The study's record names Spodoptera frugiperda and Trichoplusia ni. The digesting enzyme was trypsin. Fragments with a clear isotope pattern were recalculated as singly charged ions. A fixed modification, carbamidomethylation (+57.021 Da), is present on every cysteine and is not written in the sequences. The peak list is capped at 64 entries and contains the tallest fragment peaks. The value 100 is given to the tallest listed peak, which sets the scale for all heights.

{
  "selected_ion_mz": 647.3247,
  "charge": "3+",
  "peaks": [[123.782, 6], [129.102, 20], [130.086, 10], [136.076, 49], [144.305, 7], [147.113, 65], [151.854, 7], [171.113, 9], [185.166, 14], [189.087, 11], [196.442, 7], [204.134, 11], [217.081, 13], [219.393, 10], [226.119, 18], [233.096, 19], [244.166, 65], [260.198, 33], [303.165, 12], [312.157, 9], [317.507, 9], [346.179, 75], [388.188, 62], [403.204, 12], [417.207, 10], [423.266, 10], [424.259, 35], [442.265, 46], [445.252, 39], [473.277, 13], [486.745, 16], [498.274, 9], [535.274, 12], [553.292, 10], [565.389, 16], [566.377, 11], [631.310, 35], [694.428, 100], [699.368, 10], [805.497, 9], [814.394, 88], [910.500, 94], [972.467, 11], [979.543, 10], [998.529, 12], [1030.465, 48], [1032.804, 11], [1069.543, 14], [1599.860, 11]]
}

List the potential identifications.
LVRPVETDSEDEQPTPK
Confidence: 0.99

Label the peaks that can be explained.
y1-H2O 129.102, y1-NH3 130.086, y1 147.113, a2 185.166, int. TD-CO 189.087, int. TD 217.081, int. QP 226.119, y2 244.166, y4-H2O 424.259, y4 442.265, y5-NH3 553.292, b5 565.389, b6 694.428, y6 699.368, y7 814.394, b8 910.500, y9 1030.465

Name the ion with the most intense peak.
Ion: b6. m/z: 694.428. Corresponds to the first 6 residues (LVRPVE), charge 1+.

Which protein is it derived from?
Uncharacterized protein LOC113505539 (LOC113505539, A0A7E5WUZ4, Trichoplusia ni), residues 274 to 290.

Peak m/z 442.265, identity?
Ion y4 is the peak at m/z 442.265: the last 4 residues (PTPK), charge 1+.

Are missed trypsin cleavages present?
None were missed.